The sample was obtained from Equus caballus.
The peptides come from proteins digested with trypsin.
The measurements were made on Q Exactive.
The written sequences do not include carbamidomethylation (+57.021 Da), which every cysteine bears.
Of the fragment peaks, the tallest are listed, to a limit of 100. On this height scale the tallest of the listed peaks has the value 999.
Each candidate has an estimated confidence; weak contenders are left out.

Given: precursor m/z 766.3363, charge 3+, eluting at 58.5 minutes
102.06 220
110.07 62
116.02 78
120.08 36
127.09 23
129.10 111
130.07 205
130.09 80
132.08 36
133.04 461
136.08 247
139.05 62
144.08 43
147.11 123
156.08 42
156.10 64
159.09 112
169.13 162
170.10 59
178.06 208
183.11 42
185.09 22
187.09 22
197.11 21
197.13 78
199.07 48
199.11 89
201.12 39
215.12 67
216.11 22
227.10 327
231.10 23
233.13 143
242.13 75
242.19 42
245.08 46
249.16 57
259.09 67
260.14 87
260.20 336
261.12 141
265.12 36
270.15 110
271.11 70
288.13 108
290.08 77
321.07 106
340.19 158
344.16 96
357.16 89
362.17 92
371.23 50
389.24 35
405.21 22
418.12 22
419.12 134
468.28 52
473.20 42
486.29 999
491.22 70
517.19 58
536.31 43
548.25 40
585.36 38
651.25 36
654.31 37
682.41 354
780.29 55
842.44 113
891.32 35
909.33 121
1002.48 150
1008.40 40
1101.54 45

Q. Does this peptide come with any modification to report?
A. Negative.

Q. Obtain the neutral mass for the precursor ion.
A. 2295.987 Da, the result of (m/z minus 1.00728) times 3.

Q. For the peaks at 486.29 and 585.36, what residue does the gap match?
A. A residue mass of 99.07, that of valine (V), matches the observed gap of 99.07.

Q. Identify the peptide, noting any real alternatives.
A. {"WTPYTECEEVCCPVPELK": "99%"}

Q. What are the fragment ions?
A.
147.11	y1
260.20	y2
389.24	y3
486.29	y4
585.36	y5
682.41	y6
842.44	y7
1002.48	y8
1101.54	y9
288.13	b2
548.25	b4
129.10	y1-H2O
130.09	y1-NH3
242.19	y2-H2O
371.23	y3-H2O
468.28	y4-H2O
260.14	a2
340.19	internal PEL
344.16	internal TPY-H2O
357.16	internal CPV
362.17	internal TPY
418.12	internal CCP
419.12	internal ECE
491.22	internal PYTE
517.19	internal VCCP
536.31	internal PVPEL
651.25	internal PYTEC
780.29	internal PYTECE
102.06	imm. E
133.04	imm. C(cam)
136.08	imm. Y
159.09	imm. W

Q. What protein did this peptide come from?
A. Complement component 4 binding protein alpha (C4BPA, A0A3Q2HVB6), residues 474 to 491.

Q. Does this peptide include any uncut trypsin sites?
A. It has none.

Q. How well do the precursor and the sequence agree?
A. The m/z calculates to 766.3356, so the error is +0.9 ppm.